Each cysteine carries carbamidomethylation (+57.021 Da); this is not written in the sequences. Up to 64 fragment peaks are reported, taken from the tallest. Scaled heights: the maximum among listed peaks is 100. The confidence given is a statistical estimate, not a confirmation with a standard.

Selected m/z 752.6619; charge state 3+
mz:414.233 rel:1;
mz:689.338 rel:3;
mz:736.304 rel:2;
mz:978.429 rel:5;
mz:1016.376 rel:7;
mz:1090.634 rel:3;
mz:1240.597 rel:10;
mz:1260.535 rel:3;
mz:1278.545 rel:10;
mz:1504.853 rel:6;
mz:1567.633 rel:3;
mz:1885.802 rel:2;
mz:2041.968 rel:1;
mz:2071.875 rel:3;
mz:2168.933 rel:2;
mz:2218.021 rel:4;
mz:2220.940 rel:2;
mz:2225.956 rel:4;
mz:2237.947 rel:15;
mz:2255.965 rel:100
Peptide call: SPWSNKYDPPLEDGAMPSAR with a calcium ion in place of two protons (+37.947 Da) (unlocalised)
P(correct): 0.40
Competing matches: other [0.60]
Annotation:
2255.97	p
1240.60	y12
1016.38	b8
689.34	y7
1567.63	b13
2071.88	y18
2168.93	y19
1885.80	y17

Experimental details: In terms of species, the sample is from Mus musculus. The study identifies proteins interacting with the coinhibitory receptor PD-1 in primary mouse CD4+ effector T cells by affinity purification of endogenously Twin-Strep-tagged PD-1 followed by mass spectrometry. Cells from PD-1-OST knock-in mice and from wild-type control mice were left unstimulated or treated with pervanadate for 2, 5 or 15 min, in three independent biological replicates. Sample details: material: CD4+ effector T cells; extract: Strep-Tactin affinity purification of PD-1 complexes. The peptides come from proteins digested with trypsin. Tandem mass spectra were obtained on Orbitrap Fusion Lumos. The peak lists were processed by MaxQuant, which moves fragments of known charge to their 1+ m/z.